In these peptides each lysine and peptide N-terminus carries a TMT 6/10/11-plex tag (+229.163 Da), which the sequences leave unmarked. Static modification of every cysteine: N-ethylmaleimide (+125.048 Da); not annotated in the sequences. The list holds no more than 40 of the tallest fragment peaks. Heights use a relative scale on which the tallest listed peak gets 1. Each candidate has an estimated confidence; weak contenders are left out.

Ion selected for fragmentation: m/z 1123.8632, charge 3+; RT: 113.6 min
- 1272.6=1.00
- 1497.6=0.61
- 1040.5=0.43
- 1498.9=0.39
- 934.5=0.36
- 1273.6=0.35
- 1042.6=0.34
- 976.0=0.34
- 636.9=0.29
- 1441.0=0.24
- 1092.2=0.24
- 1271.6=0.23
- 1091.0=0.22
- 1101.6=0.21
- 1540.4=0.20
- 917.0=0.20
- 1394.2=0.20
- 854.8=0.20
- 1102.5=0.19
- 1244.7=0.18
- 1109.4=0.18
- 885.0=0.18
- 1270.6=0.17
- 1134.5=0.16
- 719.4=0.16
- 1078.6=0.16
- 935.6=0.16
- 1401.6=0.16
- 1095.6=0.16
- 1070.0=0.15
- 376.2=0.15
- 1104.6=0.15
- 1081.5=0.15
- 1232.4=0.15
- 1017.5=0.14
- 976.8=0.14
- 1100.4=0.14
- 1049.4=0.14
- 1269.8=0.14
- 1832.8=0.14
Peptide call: MTEQPMMCAYCVTEPSAGS[Formyl]DVAAIK, 0.35
Fragment assignments: 376.2 y1, 636.9 y11^2+, 719.4 b4, 885.0 b11^2+, 934.5 b12^2+, 976.0 b13-18^2+, 1017.5 y8, 1040.5 b14-18^2+, 1049.4 b14^2+, 1078.6 b7, 1272.6 y11, 1273.6 y11 iso1, 1401.6 y12, 1441.0 b23^2+, 1497.6 b24^2+, 1540.4 b10

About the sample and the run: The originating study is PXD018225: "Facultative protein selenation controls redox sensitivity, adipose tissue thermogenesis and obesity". The sample under study is from Mus musculus. Protein digestion was performed with trypsin. Mass spectrometer: LTQ Orbitrap Velos. Fragmentation method: CID. Expect fragment mass errors of up to 0.5 m/z.